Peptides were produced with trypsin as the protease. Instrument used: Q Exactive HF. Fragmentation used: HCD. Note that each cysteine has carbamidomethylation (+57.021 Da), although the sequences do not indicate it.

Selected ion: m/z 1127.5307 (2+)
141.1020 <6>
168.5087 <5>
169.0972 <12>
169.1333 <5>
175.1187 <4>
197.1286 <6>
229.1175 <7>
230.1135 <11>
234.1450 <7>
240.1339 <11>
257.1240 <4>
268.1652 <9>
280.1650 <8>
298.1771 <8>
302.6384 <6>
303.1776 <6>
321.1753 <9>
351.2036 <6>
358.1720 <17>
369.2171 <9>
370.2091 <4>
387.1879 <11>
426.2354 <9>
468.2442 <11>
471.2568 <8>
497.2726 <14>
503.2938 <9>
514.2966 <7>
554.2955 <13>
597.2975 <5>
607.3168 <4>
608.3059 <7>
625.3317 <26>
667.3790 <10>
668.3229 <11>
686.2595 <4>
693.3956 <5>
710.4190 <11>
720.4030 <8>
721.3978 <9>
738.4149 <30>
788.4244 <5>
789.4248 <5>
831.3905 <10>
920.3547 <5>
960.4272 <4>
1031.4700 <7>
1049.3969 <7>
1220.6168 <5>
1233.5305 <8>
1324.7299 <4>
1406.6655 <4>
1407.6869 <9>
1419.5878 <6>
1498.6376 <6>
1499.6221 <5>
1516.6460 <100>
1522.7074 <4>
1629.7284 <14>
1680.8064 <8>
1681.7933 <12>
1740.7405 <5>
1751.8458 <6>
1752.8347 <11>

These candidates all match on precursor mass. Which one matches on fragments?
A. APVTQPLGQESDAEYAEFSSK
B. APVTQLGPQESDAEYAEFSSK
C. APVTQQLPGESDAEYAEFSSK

C
Tally of matched b and y ions: 13 for A, 14 for B and 17 for C.

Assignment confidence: 99%
Peak assignments: 1516.6460 = y14+; 738.4149 = b7+; 625.3317 = b6+; 358.1720 = int TQQ; 1629.7284 = y15+; 497.2726 = b5+; 554.2955 = int PVTQQ; 169.0972 = b2+; 668.3229 = y6+; 468.2442 = y4+; 230.1135 = int TQ; 710.4190 = a7+; 667.3790 = int PVTQQL; 831.3905 = y7+; 268.1652 = b3+; 426.2354 = int PVTQ; 721.3978 = b7-NH3+; 321.1753 = y3+; 369.2171 = b4+; 1233.5305 = y11+; 471.2568 = int TQQL; 720.4030 = b7-H2O+; 280.1650 = int PVT-H2O; 298.1771 = int PVT; 608.3059 = b6-NH3+; 1031.4700 = y9+; 234.1450 = y2+; 141.1020 = a2+; 1498.6376 = y14-H2O+; 1419.5878 = y13+; 351.2036 = b4-H2O+; 197.1286 = int PV; 1740.7405 = y16-NH3+; 169.1333 = int PV-CO; 1499.6221 = y14-NH3+; 607.3168 = b6-H2O+; 370.2091 = int QQL; 257.1240 = int QQ; 960.4272 = y8+